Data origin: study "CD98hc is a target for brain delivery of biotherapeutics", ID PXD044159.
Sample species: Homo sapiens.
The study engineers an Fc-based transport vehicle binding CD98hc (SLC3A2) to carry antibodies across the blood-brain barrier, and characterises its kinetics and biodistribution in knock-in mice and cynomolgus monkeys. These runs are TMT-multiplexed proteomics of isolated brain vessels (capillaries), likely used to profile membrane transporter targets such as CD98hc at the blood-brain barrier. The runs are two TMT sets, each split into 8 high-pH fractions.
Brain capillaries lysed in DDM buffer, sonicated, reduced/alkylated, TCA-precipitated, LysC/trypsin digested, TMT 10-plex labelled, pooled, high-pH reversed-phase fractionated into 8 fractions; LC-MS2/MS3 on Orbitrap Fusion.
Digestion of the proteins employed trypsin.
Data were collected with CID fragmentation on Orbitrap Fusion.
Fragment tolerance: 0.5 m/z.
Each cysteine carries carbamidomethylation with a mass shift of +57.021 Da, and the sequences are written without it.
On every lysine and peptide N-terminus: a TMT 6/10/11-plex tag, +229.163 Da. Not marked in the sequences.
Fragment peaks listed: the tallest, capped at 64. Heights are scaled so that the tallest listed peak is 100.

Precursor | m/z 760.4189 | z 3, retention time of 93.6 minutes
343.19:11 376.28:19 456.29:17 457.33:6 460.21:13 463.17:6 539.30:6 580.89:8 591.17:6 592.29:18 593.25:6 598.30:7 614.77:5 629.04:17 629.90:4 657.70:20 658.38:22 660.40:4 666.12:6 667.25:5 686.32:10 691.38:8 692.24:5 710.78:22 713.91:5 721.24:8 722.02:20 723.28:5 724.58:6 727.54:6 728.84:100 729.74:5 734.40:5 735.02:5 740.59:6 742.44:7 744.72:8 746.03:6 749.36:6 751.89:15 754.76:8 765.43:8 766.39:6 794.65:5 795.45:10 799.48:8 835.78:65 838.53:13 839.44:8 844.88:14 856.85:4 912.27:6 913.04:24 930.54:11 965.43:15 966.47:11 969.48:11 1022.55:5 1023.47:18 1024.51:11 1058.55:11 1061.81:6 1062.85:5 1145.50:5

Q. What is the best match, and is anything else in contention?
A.
  LLPPDAEGPHGQFVSEK	0.99

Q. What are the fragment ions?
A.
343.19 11 b1
376.28 19 y1
456.29 17 b2
457.33 6 b2 M+1
460.21 13 unknown
463.17 6 unknown
539.30 6 unknown
580.89 8 y8^2+
591.17 6 unknown
592.29 18 y3
593.25 6 y3 M+1
598.30 7 unknown
614.77 5 unknown
629.04 17 b10^2+ or y9^2+
629.90 4 unknown
657.70 20 y10^2+ or b11^2+
658.38 22 unknown
660.40 4 unknown
666.12 6 unknown
667.25 5 unknown
686.32 10 unknown
691.38 8 y4
692.24 5 unknown
710.78 22 unknown
713.91 5 unknown
721.24 8 b12^2+
722.02 20 unknown
723.28 5 unknown
724.58 6 unknown
727.54 6 unknown
728.84 100 unknown
729.74 5 unknown
734.40 5 unknown
735.02 5 unknown
740.59 6 unknown
742.44 7 unknown
744.72 8 unknown
746.03 6 unknown
749.36 6 unknown
751.89 15 unknown
754.76 8 unknown
765.43 8 b5
766.39 6 unknown
794.65 5 unknown
795.45 10 unknown
799.48 8 unknown
835.78 65 b14-H2O^2+ or b14-NH3^2+
838.53 13 y5
839.44 8 y5 M+1
844.88 14 b14^2+
856.85 4 unknown
912.27 6 unknown
913.04 24 unknown
930.54 11 unknown
965.43 15 b7
966.47 11 y6
969.48 11 y16^2+
1022.55 5 b8
1023.47 18 y7
1024.51 11 y7 M+1
1058.55 11 unknown
1061.81 6 unknown
1062.85 5 unknown
1145.50 5 unknown

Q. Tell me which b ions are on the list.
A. b1, b2, b5, b7, b8, b12 and b14.